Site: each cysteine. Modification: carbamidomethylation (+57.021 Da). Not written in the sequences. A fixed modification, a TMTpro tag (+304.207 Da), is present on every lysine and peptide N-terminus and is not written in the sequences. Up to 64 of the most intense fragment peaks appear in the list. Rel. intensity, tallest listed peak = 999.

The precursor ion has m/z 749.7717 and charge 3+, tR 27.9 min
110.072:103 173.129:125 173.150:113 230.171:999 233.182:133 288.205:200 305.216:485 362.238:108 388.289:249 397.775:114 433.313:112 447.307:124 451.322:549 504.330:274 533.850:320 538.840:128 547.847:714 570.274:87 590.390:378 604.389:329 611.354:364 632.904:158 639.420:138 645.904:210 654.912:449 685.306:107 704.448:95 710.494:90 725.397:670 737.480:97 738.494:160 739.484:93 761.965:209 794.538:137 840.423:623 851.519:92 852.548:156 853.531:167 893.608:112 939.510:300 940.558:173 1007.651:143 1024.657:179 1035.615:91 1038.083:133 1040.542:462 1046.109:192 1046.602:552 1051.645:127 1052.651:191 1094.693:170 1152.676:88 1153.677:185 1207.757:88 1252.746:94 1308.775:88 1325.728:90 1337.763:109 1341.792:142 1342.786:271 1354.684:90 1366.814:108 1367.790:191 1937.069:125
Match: GKVNSITVDNCK
ID confidence: secure
Theoretical neutral mass: 2246.2874 Da | Precursor error: +2.6 ppm | Share of listed intensity explained: 47% | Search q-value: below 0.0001 | Source protein: Adenylyl cyclase-associated protein 2 (Cap2, Q9CYT6) | Protein positions: 367-378 | Species: Mus musculus | Neutral mass: 2246.293 Da
Fragment annotation: 305.216 -> tag ion, 362.238 -> b1, 397.775 -> b2(2+), 433.313 -> y1-H2O, 447.307 -> b3(2+), 451.322 -> y1, 504.330 -> b4(2+), 538.840 -> b5-H2O(2+), 547.847 -> b5(2+), 604.389 -> b6(2+), 611.354 -> y2, 645.904 -> b7-H2O(2+), 654.912 -> b7(2+), 704.448 -> b8(2+), 725.397 -> y3, 761.965 -> b9(2+), 794.538 -> b2, 840.423 -> y4, 893.608 -> b3, 1007.651 -> b4, 1040.542 -> y6, 1094.693 -> b5, 1207.757 -> b6

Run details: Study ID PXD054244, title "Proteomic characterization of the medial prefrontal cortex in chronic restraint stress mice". The origin of the sample is Mus musculus. Digestion was done with trypsin. The data come from Orbitrap Fusion Lumos.